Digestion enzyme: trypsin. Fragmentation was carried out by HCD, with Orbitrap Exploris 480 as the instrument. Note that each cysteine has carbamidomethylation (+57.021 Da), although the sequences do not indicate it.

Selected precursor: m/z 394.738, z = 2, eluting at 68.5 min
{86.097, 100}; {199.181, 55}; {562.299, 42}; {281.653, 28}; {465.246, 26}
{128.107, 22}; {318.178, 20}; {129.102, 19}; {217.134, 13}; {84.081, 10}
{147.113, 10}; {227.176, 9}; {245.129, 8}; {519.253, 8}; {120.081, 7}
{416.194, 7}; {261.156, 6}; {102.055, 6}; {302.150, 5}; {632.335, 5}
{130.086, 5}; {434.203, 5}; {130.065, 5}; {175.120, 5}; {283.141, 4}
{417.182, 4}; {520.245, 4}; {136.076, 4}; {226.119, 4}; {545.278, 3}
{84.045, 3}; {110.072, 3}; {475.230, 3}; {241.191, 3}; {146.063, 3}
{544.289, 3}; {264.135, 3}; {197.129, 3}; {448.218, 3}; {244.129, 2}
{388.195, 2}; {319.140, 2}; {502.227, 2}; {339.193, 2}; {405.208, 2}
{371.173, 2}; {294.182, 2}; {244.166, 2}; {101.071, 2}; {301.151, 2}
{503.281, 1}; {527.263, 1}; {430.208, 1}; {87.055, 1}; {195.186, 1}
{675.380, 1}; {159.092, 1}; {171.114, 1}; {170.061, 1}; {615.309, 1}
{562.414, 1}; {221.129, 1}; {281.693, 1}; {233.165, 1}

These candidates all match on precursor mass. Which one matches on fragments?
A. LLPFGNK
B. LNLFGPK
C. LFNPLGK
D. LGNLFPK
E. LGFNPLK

A; LLPFGNK. The counts of b and y ions that match are 8 for A, 3 for B, 3 for C, 4 for D and 4 for E.

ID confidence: 0.99
Peaks accounted for:
  147.113 y1
  261.156 y2
  318.178 y3
  465.246 y4
  562.299 y5
  281.653 y5^2+
  675.380 y6
  227.176 b2
  129.102 y1-H2O
  130.086 y1-NH3
  244.129 y2-NH3
  301.151 y3-NH3
  448.218 y4-NH3
  545.278 y5-NH3
  199.181 a2
  217.134 int. PF-CO
  245.129 int. PF
  302.150 int. PFG
  319.140 int. FGN
  416.194 int. PFGN
  84.081 immonium K-NH3
  86.097 immonium L/I
  87.055 immonium N
  120.081 immonium F